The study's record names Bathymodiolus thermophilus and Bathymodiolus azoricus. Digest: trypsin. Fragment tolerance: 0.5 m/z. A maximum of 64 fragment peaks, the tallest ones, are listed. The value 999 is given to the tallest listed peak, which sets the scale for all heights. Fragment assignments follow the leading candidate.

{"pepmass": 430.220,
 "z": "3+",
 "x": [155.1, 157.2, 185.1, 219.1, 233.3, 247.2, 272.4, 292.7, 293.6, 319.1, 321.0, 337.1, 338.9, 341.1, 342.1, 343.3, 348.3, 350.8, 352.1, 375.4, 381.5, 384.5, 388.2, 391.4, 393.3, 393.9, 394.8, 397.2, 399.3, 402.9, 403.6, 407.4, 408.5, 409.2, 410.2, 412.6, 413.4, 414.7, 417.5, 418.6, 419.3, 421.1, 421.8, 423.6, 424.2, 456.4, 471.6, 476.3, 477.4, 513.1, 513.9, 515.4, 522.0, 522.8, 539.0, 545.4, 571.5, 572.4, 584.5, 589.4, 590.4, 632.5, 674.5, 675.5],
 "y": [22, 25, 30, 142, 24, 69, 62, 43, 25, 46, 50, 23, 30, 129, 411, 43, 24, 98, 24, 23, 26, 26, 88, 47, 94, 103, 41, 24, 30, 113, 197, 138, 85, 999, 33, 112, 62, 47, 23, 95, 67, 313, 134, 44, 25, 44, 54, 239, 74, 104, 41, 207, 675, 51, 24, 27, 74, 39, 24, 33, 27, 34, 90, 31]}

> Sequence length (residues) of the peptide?
11 residues in total.

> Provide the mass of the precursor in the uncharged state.
With 1.00728 as the proton mass, (m/z − 1.00728) × 3 = 1287.638 Da.

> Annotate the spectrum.
272.4 = y2 +PR, 419.3 = y3 +F, 476.3 = y4 +G, 589.4 = y5 +L, 421.1 = y7++ +HN, 522.0 = y9++ +TT, 247.2 = b2 +M[+15.9949]V, 350.8 = b6++, 407.4 = b7++ +L, 219.1 = a2, 477.4 = y4 isotope

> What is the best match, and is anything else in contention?
M[+15.9949]VTTHNLGFPR, 99%

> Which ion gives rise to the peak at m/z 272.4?
The identity of the m/z 272.4 peak is y2: the last 2 residues (PR), charge 1+.

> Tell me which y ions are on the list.
y2, y3, y4, y5, y7 and y9.

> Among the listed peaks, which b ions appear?
b2, b6 and b7.